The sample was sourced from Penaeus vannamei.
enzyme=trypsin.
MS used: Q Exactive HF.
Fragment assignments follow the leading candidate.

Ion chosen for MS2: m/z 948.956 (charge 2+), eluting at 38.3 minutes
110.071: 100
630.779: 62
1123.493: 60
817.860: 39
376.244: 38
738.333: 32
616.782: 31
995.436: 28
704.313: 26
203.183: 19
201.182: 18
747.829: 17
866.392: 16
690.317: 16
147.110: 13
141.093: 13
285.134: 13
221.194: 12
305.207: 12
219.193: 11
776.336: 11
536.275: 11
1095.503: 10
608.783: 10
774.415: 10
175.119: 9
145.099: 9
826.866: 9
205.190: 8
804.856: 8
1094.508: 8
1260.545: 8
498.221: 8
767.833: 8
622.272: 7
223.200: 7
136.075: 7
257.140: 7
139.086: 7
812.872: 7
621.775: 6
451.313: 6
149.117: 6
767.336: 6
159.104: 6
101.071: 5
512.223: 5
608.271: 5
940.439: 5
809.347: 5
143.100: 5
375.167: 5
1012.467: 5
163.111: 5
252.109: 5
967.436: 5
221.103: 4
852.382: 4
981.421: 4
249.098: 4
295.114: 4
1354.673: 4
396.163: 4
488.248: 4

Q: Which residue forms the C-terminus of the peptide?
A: L/I = leucine or isoleucine.

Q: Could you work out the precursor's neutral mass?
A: Neutral mass = 2 × (m/z − 1.00728) = 1895.897 Da.

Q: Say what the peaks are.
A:
  774.415 y7
  376.244 b1 +(+304.21)-A
  536.275 b2 +C(+57.02)
  738.333 b4 +SD
  866.392 b5 +Q
  995.436 b6 +E
  1123.493 b7 +Q
  1260.545 b8 +H
  630.779 b8++
  704.313 b9++ +F
  747.829 b10++ +S
  776.336 b11++ +G
  826.866 b12++ +T
  621.775 b8-H2O++
  622.272 b8-NH3++
  767.336 b11-H2O++
  767.833 b11-NH3++
  817.860 b12-H2O++
  967.436 a6
  1095.503 a7
  940.439 parent-NH3++
  257.140 int(HF-CO)
  285.134 int(HF)
  101.071 Imm-Q
  110.071 Imm-H

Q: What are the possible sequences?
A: (+304.21)-AC(+57.02)SDQEQHFSGTLI - almost certain, 99%

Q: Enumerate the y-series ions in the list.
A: y7.

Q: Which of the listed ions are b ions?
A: b1, b2, b4, b5, b6, b7, b8, b9, b10, b11 and b12.